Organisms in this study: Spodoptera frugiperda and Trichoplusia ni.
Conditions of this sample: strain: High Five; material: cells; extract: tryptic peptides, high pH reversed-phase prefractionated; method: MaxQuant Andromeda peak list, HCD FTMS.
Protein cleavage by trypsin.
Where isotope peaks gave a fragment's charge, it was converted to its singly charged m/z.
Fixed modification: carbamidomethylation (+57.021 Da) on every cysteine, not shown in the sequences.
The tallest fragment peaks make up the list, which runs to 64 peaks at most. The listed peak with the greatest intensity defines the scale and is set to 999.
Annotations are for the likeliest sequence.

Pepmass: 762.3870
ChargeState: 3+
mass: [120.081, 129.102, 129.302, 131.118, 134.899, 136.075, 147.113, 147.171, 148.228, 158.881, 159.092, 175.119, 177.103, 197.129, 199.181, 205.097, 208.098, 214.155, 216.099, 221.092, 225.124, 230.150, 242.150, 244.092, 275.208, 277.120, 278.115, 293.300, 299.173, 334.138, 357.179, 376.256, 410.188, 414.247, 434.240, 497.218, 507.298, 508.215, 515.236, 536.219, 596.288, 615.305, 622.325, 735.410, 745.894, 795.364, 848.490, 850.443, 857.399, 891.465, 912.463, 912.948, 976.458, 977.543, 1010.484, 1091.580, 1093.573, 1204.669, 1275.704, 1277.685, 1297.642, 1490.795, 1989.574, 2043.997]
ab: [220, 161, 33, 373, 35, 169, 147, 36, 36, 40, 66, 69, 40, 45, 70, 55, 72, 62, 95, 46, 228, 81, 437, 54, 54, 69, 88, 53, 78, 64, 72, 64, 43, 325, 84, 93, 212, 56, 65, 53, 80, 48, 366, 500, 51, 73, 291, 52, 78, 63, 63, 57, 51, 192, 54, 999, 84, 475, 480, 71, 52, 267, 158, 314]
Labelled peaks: 1091.580 = y9 | 735.410 = y6 | 1275.704 = y11 | 1204.669 = y10 | 242.150 = b2 | 622.325 = y5 | 2043.997 = y18 | 848.490 = y7 | 1490.795 = y13 | 225.124 = b2-17 | 120.081 = Imm-F | 507.298 = y4 | 977.543 = y8 | 136.075 = Imm-Y | 129.102 = y1-18 | 147.113 = y1 | 216.099 = int. SQ | 278.115 = int. GYG | 230.150 = int. TK | 299.173 = b3 | 795.364 = b7 | 357.179 = int. INE | 277.120 = int. FE | 376.256 = y3 | 912.463 = y16(2+) | 214.155 = a2 | 205.097 = int. GF | 244.092 = int. NE | 275.208 = y2 | 745.894 = y13(2+) | 221.092 = int. GY | 177.103 = int. GF-28
Plausible peptides:
1. LQGYGFESQAINEIIDMTKK 99%
PTMs: none
Elemental formula: C101H161N25O33S
Monoisotopic mass: 2284.1409 Da
Precursor mass error: -0.8 ppm
Share of listed intensity explained: 72%
Cleavages seen: 15 of 19
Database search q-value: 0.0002
Protein: DNA primase large subunit (LOC113501495, A0A7E5WDG2)
Neutral mass: 2284.139 Da